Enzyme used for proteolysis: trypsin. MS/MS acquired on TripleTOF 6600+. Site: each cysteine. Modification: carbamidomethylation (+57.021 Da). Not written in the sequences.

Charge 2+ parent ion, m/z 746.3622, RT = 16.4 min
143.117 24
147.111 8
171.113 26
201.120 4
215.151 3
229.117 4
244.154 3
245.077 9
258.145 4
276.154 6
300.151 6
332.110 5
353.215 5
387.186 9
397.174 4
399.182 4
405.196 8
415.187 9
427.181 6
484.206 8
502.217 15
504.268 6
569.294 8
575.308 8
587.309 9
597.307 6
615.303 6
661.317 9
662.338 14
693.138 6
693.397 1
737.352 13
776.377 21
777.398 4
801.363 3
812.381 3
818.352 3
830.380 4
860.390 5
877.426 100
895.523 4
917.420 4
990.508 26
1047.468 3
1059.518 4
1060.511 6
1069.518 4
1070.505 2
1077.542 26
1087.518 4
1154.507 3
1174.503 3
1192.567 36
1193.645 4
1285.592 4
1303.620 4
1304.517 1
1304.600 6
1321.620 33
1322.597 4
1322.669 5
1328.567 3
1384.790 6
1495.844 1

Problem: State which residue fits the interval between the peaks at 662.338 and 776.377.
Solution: The step is 114.039; asparagine (N) has residue mass 114.043 and matches it.

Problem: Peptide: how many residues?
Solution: A total of 14 residues.

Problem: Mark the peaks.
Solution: 143.12 (a2+), 147.11 (y1+), 171.11 (b2+), 229.12 (int VE), 245.08 (int ED), 258.15 (y2-H2O+), 276.15 (y2+), 300.15 (b3+), 332.11 (int EDS), 387.19 (y3-H2O+), 397.17 (b4-H2O+), 405.20 (y3+), 415.19 (b4+), 484.21 (b5-H2O+), 502.22 (b5+), 504.27 (y4+), 575.31 (y5+), 615.30 (b6+), 661.32 (y12++), 662.34 (y6+), 737.35 (p-H2O++), 776.38 (y7+), 812.38 (b8-H2O+), 830.38 (b8+), 860.39 (y8-NH3+), 877.43 (y8+), 917.42 (b9+), 990.51 (y9+), 1059.52 (y10-H2O+), 1060.51 (y10-NH3+), 1069.52 (b11-H2O+), 1070.51 (b11-NH3+), 1077.54 (y10+), 1087.52 (b11+), 1192.57 (y11+), 1303.62 (y12-H2O+), 1304.60 (y12-NH3+), 1321.62 (y12+), 1328.57 (b13-NH3+)

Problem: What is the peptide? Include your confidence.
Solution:
#1 GIEDSITNSAVEEK	99%

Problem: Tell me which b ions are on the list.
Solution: b2, b3, b4, b5, b6, b8, b9 and b11.

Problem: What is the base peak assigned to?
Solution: m/z 877.426 is y8+: the last 8 residues (TNSAVEEK), charge 1+.